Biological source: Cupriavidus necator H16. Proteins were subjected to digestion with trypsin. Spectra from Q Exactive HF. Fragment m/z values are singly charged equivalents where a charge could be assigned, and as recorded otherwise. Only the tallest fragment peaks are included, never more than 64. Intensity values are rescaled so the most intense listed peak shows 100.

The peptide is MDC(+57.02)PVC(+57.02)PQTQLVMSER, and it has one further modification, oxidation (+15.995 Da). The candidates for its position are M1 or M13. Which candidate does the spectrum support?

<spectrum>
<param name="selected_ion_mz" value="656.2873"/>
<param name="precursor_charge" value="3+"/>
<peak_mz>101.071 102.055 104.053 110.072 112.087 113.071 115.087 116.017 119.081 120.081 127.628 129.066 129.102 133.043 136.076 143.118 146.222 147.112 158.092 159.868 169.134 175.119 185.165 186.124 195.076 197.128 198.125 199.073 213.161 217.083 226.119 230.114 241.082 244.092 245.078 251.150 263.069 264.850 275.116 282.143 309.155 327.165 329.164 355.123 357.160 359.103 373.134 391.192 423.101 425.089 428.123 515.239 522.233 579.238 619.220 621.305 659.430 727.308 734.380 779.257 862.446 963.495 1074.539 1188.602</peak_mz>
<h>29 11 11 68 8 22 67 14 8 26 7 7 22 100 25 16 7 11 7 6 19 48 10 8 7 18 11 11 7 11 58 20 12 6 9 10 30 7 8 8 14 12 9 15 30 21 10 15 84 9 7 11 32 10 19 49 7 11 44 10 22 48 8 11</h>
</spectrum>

What is seen for b3 at 423.101, y5 at 621.305 and y8 at 963.495 fits M1 and does not fit M13. Assigned site M1: M(+15.99)DC(+57.02)PVC(+57.02)PQTQLVMSER.

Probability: 0.99
Annotation: imm C(cam) = 133.043, b3 = 423.101, y5 = 621.305, y1 = 175.119, y8 = 963.495, y6 = 734.380, y4 = 522.233, int C(+57.02)PV = 357.160, b2 = 263.069, imm Q = 101.071, y7 = 862.446, b3-CH4SO = 359.103, b5 = 619.220, y3 = 391.192, int PQT-H2O = 309.155, int PQT = 327.165, y10 = 1188.602, b2-CH4SO = 199.073, imm M = 104.053, imm E = 102.055, b6 = 779.257, imm R-NH3 = 112.087, y1-NH3 = 158.092